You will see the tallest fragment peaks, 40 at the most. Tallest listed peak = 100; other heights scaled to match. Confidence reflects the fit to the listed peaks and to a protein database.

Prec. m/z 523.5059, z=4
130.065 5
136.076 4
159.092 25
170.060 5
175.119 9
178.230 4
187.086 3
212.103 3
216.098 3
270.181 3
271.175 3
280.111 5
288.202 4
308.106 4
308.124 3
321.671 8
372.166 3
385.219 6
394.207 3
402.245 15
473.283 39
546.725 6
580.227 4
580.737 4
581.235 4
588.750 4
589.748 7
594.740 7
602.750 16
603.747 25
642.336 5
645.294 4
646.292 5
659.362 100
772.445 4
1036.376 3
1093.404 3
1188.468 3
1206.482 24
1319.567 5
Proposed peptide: LGVFC(cam)FSQENIIWANLR plus an aluminium ion in place of three protons (+23.958 Da), site not determined (prob. 90%)
From protein: Cartilage oligomeric matrix protein (COMP, P49747)
Position in protein: 722-738
Taxon: Homo sapiens
Precursor neutral mass: 2089.994 Da
Fragment matches: {"y1 +R": 175.12, "y2 +L": 288.20, "y3 +N": 402.25, "y4 +A": 473.28, "y5 +W": 659.36, "y6 +I": 772.45, "b3 +LGV": 270.18, "b10": 1206.48, "b11 +I": 1319.57, "y2-NH3": 271.18, "y3-NH3": 385.22, "y5-NH3": 642.34, "y5-NH3(2+)": 321.67, "b10-H2O": 1188.47, "internal SQ": 216.10, "internal FC(cam)-CO": 280.11, "internal FC(cam)": 308.11, "internal WAN": 372.17, "imm(W)": 159.09}

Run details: The origin of the sample is Homo sapiens. Conditions of this sample: material: annulus fibrosus; treatment: ex vivo explant culture with heavy arginine and lysine in hypoxia (1% oxygen); time: 7 days; medium: arginine- and lysine-free alpha-MEM with 10% dialysed FBS, Arg6 and Lys4. The peptides come from proteins digested with trypsin. The spectra come from Orbitrap Fusion Lumos, and fragmentation was by HCD.